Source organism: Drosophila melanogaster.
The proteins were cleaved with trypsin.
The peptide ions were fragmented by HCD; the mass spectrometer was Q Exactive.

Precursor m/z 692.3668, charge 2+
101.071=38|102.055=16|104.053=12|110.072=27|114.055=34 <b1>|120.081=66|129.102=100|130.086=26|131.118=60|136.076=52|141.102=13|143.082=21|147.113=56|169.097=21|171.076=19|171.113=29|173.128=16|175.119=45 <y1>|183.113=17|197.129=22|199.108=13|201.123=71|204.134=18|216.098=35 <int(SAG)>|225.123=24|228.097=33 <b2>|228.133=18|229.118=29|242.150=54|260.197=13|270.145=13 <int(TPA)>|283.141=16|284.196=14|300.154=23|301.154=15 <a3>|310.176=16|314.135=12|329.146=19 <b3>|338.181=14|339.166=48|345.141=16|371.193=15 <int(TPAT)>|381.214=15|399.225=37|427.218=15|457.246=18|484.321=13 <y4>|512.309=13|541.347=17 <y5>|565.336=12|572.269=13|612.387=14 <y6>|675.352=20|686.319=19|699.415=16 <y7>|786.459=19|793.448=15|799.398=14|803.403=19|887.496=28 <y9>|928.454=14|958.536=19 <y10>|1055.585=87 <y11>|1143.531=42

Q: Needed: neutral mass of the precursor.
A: A neutral mass of 1382.719 Da follows from (m/z − 1.00728) × 2.

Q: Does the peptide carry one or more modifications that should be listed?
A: Affirmative: acetylation on the N-terminus.

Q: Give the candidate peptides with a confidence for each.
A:
1) [Acetyl]-ANTPATSSAGPVLR, firm, 99%

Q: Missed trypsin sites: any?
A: Zero.

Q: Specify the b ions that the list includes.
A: b1, b2 and b3.